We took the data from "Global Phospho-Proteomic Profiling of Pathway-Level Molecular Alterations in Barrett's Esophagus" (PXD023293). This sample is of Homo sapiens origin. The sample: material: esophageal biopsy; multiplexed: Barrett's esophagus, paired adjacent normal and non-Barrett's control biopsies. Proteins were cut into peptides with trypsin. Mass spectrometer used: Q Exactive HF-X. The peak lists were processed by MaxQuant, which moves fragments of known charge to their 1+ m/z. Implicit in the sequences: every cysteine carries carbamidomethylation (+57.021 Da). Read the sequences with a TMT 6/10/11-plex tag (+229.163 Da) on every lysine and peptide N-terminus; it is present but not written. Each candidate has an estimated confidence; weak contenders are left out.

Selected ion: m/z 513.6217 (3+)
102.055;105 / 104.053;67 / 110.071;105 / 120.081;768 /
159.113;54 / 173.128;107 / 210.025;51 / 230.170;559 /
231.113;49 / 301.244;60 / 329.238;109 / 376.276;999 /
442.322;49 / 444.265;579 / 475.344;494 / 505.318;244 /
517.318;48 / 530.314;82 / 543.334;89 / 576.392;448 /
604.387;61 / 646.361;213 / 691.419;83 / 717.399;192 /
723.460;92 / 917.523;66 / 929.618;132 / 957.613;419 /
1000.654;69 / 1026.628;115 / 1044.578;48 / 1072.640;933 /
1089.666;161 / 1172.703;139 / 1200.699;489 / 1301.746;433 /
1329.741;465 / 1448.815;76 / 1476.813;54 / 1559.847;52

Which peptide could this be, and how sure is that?
SLSEAMSVEK
Assignment confidence: 99%
Other contenders: none

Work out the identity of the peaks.
376.276	y1+
505.318	y2+
604.387	y3+
691.419	y4+
517.318	b3+
646.361	b4+
717.399	b5+
102.055	imm(E)
104.053	imm(M)
230.170	intact tag

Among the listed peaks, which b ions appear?
b3, b4 and b5.